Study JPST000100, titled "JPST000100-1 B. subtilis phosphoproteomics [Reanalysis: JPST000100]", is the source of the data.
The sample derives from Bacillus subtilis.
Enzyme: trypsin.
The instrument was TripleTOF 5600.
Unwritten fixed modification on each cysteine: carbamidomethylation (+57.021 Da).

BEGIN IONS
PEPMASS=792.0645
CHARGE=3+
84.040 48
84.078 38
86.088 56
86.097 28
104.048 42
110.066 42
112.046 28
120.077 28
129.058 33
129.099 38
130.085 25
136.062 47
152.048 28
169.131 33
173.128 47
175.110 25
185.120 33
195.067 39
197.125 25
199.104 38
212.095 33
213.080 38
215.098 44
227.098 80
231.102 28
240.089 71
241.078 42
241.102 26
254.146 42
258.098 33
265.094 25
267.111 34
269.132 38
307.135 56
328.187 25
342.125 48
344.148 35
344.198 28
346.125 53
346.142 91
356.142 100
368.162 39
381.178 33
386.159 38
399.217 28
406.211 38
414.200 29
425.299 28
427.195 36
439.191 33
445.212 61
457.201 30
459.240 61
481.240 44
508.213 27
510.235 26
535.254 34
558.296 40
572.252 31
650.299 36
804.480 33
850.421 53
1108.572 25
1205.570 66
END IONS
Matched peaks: [(346.142, "b3"), (445.212, "b4"), (558.296, "b5"), (406.211, "y3"), (535.254, "y4"), (86.097, "L/I immonium"), (130.085, "y1-NH3")]
Match: VDMVLIQQEIPEETVDEVCK
Chance of being right: 90%
Modifications: only the fixed ones | Elemental formula: C101H168N24O37S2 | Monoisotopic mass: 2373.1444 Da | Explained intensity: 12% | Cleavages seen: 5 of 19 | Species: Bacillus subtilis | Residues the ladder does not order: V1-M3, I6-D16, V18-K20